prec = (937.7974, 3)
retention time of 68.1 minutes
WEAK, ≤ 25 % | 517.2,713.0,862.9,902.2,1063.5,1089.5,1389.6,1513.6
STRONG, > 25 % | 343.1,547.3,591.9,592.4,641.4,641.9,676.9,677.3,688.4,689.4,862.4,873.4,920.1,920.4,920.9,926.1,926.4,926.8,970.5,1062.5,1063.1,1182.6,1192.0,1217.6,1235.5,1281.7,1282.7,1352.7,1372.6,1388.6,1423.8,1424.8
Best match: [TMTpro]-SIADGVTYAVAAGNENTNAGNSSPAR, probable, 90%
PTMs: a TMTpro tag on the N-terminus
Formula: C110[13C]7H188N34[15N]2O44
Intensity explained: 41%
Backbone bonds with an ion: 11 of 25
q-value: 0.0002
From protein: Alkaline serine exoprotease A (KY5_1576, A0A291Q560)
Taxon: Streptomyces formicae
Precursor neutral mass: 2810.370 Da
Order not shown by the fragments: S1-A9, G13-N14, N16-T17, N18-A19, G20-N21, P24-R26
Peak assignments:
343.1	y3
517.2	y5
688.4	y7
862.4	b15^2
873.4	y9
1062.5	b19^2
1182.6	b9
1192.0	b22^2
1217.6	y12
1235.5	b23^2
1281.7	b10
1282.7	b10 13C
1352.7	b11
1388.6	y14
1389.6	y14 13C
1423.8	b12
1424.8	b12 13C
1513.6	y16-NH3

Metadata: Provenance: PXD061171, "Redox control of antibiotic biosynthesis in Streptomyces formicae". Material from Streptomyces formicae was analysed. Sample details: material: whole-cell biomass; medium: SFM agar; time: 5 days growth. Peptides were generated by digestion with trypsin. The spectra come from Orbitrap Eclipse, and fragmentation was by CID. The fragment scans are low resolution (about ±0.5 m/z).